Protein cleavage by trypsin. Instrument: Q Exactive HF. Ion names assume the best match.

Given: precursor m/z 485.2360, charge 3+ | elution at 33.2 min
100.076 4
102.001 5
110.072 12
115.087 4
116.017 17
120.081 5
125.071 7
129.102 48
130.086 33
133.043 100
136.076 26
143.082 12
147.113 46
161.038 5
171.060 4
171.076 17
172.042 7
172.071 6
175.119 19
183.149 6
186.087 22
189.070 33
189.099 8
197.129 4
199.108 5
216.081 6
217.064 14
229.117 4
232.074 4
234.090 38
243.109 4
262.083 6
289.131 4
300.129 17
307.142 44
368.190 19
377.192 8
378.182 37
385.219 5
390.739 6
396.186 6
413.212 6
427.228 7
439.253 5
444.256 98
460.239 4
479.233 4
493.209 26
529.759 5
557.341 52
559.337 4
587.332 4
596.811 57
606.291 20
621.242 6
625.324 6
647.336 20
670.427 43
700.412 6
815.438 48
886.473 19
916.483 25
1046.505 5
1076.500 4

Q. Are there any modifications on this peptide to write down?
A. Yes, this peptide has carbamidomethylation on C1 and carbamidomethylation on C11.

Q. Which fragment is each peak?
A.
| m/z | ion |
|---|---|
| 147.113 | y1 |
| 307.142 | y2 |
| 378.182 | y3 |
| 493.209 | y4 |
| 606.291 | y5 |
| 596.811 | y10^2+ |
| 647.336 | y11^2+ |
| 262.083 | b2 |
| 129.102 | y1-18 |
| 130.086 | y1-17 |
| 289.131 | y2-18 |
| 621.242 | b5-17 |
| 529.759 | b9-18^2+ |
| 133.043 | a1 |
| 234.090 | a2 |
| 479.233 | precursor-18^3+ |
| 229.117 | internal ID |
| 232.074 | internal AC[Carbamidomethyl] |
| 377.192 | internal GYR |
| 439.253 | internal PIID |
| 136.076 | imm(Y) |

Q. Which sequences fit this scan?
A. C[Carbamidomethyl]TGYRPIIDAC[Carbamidomethyl]K
Probability correct: 0.99
Other contenders: -

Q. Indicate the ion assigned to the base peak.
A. The ion at m/z 133.043 is a1, corresponding to the first residue (C), charge 1+, minus CO.

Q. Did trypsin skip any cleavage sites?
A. No missed sites.

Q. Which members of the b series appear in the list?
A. b2.